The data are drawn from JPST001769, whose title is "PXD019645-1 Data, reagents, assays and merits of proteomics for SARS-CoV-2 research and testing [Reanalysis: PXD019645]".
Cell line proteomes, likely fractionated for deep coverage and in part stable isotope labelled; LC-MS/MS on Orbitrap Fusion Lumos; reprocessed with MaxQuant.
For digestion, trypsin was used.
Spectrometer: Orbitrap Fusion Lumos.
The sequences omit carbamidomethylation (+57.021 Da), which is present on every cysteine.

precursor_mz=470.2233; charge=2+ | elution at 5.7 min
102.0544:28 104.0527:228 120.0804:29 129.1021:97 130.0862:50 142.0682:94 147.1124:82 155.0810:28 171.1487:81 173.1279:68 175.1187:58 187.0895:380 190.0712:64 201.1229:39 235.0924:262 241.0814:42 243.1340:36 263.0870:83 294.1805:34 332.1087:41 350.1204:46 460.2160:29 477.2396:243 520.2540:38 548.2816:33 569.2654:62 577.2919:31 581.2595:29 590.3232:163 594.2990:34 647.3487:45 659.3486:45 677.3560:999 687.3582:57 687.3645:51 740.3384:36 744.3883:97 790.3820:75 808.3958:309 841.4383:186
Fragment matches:
175.1187 → y1
477.2396 → y4
590.3232 → y5
677.3560 → y6
808.3958 → y7
263.0870 → b2
350.1204 → b3
460.2160 → y4-NH3
659.3486 → y6-H2O
790.3820 → y7-H2O
332.1087 → b3-H2O
235.0924 → a2
173.1279 → int SL-CO
201.1229 → int SL
104.0527 → imm. M
Proposed peptide: MMSLSQSR
Certainty: 0.99
Formula: C36H66N12O13S2; Monoisotopic mass: 938.4314 Da; Error: +0.7 ppm; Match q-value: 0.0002; Order not fixed by the main ion series: S5-S7